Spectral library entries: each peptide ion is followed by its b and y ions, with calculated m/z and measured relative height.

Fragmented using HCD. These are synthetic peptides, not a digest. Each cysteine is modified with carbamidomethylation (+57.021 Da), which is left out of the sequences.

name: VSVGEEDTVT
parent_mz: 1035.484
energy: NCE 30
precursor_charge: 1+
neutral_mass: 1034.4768
data:
  187.108: 410  # b2
  219.134: 89  # y2
  286.176: 107  # b3
  343.198: 196  # b4
  472.240: 535  # b5
  601.283: 446  # b6
  716.310: 714  # b7
  750.315: 71  # y7
  817.357: 999  # b8
  849.384: 125  # y8
  916.426: 321  # b9

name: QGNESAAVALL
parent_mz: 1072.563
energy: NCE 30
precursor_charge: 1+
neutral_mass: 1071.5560
data:
  300.130: 333  # b3
  429.173: 518  # b4
  587.242: 462  # b6
  658.279: 999  # b7
  757.348: 611  # b8
  828.385: 684  # b9

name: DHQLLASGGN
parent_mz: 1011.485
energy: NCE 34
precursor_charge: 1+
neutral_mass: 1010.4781
data:
  133.061: 20  # y1
  190.082: 20  # y2
  247.104: 10  # y3
  253.093: 569  # b2
  334.136: 40  # y4
  381.152: 999  # b3
  405.173: 40  # y5
  494.236: 699  # b4
  518.257: 20  # y6
  607.320: 300  # b5
  631.341: 10  # y7
  678.357: 150  # b6
  765.389: 20  # b7
  879.432: 20  # b9

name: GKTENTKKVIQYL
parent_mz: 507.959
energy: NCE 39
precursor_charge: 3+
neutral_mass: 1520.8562
data:
  132.102: 799  # y1
  186.124: 999  # b2
  287.171: 150  # b3
  295.165: 579  # y2
  416.214: 130  # b4
  423.224: 20  # y3
  444.251: 90  # b8^2+
  493.785: 140  # b9^2+
  530.257: 60  # b5
  550.327: 110  # b10^2+
  614.356: 20  # b11^2+
  631.305: 70  # b6
  759.400: 120  # b7
  887.495: 50  # b8
  986.563: 70  # b9
  1099.647: 20  # b10

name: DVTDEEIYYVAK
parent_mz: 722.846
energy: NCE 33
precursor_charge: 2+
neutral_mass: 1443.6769
data:
  147.113: 300  # y1
  215.103: 999  # b2
  218.150: 589  # y2
  316.150: 200  # b3
  317.218: 440  # y3
  431.177: 80  # b4
  480.282: 559  # y4
  560.220: 70  # b5
  643.345: 629  # y5
  689.262: 60  # b6
  756.429: 360  # y6
  802.346: 20  # b7
  885.472: 310  # y7
  965.410: 10  # b8
  1014.514: 280  # y8
  1129.541: 260  # y9
  1230.589: 340  # y10